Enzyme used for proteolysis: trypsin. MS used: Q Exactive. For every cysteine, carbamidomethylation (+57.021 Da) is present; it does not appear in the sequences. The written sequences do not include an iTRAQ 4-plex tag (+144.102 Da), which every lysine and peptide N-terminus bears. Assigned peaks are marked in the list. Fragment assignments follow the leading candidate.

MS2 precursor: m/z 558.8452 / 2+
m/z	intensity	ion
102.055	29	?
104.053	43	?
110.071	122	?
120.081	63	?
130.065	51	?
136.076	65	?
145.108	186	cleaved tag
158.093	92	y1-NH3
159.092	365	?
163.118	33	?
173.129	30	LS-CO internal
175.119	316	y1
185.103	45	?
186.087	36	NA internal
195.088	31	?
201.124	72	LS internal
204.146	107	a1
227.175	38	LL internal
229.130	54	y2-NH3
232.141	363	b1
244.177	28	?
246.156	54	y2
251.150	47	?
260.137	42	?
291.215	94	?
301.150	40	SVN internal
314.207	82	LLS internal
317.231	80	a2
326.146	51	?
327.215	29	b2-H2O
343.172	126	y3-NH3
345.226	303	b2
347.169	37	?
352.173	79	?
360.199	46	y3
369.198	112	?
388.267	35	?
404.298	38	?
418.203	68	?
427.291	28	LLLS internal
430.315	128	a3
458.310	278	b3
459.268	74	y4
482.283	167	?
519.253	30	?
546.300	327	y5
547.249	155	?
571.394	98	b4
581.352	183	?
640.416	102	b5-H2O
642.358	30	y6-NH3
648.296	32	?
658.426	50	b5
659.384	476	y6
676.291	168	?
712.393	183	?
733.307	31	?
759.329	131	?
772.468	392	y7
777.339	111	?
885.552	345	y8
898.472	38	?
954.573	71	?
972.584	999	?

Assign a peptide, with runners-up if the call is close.
SLLLSVNAR
Est. probability: 99%

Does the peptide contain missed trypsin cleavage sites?
The peptide contains none.